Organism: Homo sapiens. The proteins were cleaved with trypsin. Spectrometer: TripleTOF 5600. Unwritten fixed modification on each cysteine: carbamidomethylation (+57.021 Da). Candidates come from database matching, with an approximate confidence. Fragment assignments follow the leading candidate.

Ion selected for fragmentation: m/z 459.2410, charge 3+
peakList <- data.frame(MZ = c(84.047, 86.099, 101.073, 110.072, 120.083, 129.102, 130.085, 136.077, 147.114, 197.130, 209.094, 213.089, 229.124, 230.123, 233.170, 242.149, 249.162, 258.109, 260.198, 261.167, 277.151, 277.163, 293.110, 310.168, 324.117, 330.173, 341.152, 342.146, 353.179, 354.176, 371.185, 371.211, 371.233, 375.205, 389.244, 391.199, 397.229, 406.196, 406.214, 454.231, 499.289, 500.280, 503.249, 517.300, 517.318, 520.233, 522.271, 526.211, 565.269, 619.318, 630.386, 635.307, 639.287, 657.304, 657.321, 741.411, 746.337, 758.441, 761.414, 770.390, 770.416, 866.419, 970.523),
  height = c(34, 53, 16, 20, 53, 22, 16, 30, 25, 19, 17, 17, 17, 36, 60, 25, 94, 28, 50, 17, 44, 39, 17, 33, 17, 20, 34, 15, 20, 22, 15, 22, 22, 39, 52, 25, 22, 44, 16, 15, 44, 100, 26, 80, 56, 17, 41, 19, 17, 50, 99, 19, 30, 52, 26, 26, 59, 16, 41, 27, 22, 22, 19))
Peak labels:
147.11 → y1
260.20 → y2
389.24 → y3
517.30 → y4
630.39 → y5
758.44 → y6
970.52 → y8
277.15 → b2
406.20 → b3
503.25 → b4
746.34 → b6
129.10 → y1-H2O
130.09 → y1-NH3
371.23 → y3-H2O
499.29 → y4-H2O
500.28 → y4-NH3
741.41 → y6-NH3
371.21 → y6-NH3^2+
249.16 → a2
213.09 → internal-PD
242.15 → internal-QL
258.11 → internal-QE
454.23 → internal-PDQL
86.10 → immonium L/I
101.07 → immonium Q
136.08 → immonium Y
Assignment: LYEPDQLQELK, almost certain, 99%
Error: -1.4 ppm | Intensity explained: 50% | Cleavages seen: 9 of 10 | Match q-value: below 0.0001 | Source protein: Constitutive coactivator of PPAR-gamma-like protein 1 (FAM120A, Q9NZB2) | Position in protein: 748-758 | Taxon: Homo sapiens | Measured neutral mass: 1374.701 Da | Order not fixed by the main ion series: L1-Y2